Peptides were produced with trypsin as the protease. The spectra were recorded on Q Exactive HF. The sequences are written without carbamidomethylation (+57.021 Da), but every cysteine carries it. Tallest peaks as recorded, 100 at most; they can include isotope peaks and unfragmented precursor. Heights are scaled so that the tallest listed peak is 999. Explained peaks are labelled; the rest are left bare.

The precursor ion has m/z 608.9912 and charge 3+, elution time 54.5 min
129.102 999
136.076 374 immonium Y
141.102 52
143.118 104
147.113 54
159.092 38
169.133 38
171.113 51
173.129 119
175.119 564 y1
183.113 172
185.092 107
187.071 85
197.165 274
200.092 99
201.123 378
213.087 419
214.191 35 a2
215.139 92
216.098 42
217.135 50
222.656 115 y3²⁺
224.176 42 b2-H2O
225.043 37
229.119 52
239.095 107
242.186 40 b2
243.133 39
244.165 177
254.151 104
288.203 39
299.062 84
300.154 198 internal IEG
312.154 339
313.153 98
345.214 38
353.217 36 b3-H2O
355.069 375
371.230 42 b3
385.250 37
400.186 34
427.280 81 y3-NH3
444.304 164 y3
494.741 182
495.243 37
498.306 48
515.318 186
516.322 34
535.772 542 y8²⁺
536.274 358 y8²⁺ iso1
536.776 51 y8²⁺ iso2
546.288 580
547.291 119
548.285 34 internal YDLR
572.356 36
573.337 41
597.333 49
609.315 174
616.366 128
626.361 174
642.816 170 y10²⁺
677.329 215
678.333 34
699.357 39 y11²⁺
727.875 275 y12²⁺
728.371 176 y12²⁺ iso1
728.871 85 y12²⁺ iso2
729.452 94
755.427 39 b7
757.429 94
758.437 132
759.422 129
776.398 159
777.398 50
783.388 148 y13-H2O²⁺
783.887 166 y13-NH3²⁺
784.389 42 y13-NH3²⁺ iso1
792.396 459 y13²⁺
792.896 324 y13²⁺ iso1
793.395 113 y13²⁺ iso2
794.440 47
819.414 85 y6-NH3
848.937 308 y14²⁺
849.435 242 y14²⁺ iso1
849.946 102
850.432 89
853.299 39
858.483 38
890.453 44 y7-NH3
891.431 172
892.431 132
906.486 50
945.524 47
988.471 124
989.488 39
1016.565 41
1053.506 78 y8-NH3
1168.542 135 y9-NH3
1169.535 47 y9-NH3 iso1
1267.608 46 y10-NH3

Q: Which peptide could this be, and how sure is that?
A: KIEGIVDYANYDLRR, probability 0.99

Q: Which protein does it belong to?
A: VWFD domain-containing protein (DPMN_085264, A0A9D3YFR2), residues 2161 to 2175.

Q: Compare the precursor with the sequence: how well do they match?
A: Theoretical m/z 608.9916; mass error -0.7 ppm.

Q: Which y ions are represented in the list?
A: y1, y3, y8, y10, y11, y12, y13 and y14.

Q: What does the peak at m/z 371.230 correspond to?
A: m/z 371.230: b3, the first 3 residues (KIE), charge 1+.